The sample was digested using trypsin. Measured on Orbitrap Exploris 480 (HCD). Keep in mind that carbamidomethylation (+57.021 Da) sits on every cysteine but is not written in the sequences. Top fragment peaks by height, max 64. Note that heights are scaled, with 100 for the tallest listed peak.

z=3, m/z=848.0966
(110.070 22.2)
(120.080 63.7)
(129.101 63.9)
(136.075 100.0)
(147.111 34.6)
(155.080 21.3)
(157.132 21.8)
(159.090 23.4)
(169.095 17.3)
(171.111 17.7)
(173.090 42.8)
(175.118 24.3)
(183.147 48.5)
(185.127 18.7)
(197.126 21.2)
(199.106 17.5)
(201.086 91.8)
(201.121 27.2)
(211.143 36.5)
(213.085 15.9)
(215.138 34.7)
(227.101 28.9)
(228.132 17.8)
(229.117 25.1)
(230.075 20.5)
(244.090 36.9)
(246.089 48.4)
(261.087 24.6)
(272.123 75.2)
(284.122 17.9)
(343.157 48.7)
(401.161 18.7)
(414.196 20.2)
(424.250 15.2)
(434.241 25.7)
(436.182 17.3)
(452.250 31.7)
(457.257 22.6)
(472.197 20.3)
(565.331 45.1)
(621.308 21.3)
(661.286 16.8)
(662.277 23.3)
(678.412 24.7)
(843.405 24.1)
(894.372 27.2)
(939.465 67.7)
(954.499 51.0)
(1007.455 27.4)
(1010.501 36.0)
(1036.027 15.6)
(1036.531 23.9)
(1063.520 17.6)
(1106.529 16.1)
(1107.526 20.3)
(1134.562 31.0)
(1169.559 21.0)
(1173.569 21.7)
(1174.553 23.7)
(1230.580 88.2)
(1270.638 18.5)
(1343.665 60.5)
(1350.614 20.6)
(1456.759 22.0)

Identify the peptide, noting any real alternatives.
AEAEAYPGPSLIIGYAPCELHGVK 0.99

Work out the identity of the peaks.
136.08: Y immonium; 201.09: b2; 1230.58: y11; 272.12: b3; 939.47: y8; 129.10: y1-H2O; 1343.67: y12; 954.50: y18++; 565.33: internal PGPSLI; 173.09: a2; 1010.50: y9; 147.11: y1; 452.25: internal PGPSL; 1036.53: y19++ isotope; 110.07: H immonium; 1456.76: y13; 1173.57: y10; 472.20: b5; 401.16: b4; 1036.03: y19++

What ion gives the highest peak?
The signal at m/z 136.075 corresponds to Y immonium, namely the immonium ion of tyrosine.